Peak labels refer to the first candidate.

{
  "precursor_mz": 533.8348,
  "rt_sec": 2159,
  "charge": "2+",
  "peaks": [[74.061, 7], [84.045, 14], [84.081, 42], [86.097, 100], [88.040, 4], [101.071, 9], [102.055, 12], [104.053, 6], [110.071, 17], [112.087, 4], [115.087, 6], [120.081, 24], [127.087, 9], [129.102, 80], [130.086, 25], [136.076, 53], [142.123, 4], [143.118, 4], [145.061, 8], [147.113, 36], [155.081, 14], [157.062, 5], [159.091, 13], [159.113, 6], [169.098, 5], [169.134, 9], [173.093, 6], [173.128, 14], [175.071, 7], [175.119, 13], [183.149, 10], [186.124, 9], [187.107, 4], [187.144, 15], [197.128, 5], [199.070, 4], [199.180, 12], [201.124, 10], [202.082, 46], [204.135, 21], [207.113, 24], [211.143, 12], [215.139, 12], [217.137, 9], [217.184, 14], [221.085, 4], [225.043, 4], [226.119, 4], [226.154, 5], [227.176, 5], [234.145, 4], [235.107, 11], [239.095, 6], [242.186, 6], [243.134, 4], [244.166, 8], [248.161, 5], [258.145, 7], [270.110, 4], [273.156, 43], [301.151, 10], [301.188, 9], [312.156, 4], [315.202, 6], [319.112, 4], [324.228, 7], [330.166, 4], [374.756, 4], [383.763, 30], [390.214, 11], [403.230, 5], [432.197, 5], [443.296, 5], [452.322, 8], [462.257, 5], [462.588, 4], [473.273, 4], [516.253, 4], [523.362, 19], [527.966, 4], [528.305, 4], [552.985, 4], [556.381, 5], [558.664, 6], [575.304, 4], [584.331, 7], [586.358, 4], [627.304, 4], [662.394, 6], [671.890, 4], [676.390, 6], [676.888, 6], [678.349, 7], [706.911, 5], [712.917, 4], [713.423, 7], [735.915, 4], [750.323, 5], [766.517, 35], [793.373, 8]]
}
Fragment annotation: 86.097 is imm(L/I); 129.102 is y1-18; 202.082 is b3; 273.156 is a4; 84.081 is imm(K-17); 147.113 is y1; 766.517 is y7; 383.763 is y7(2+); 130.086 is y1-17; 523.362 is PLIKA internal; 301.151 is b4; 244.166 is y2; 452.322 is PLIK internal; 145.061 is b2; 324.228 is PLI internal; 315.202 is y3; 226.154 is y2-18; 556.381 is y5; 443.296 is y4
What it could be:
1. SGGVPLIKAPK	secure, 99%
Mods: none
Error: +0.4 ppm
Intensity explained: 44%
Bond coverage: 8 of 10
Protein match: Lysine-specific demethylase 9 (Rsbn1, Q80T69)
Location: 223-233
Precursor neutral mass: 1065.655 Da
Residues whose order the peaks leave open: S1-G2, P5-L6

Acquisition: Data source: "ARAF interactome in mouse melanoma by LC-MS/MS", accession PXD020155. Sample: Mus musculus. Enzymatic digestion was performed using trypsin. The peptide ions were fragmented by HCD; the mass spectrometer was Q Exactive HF-X.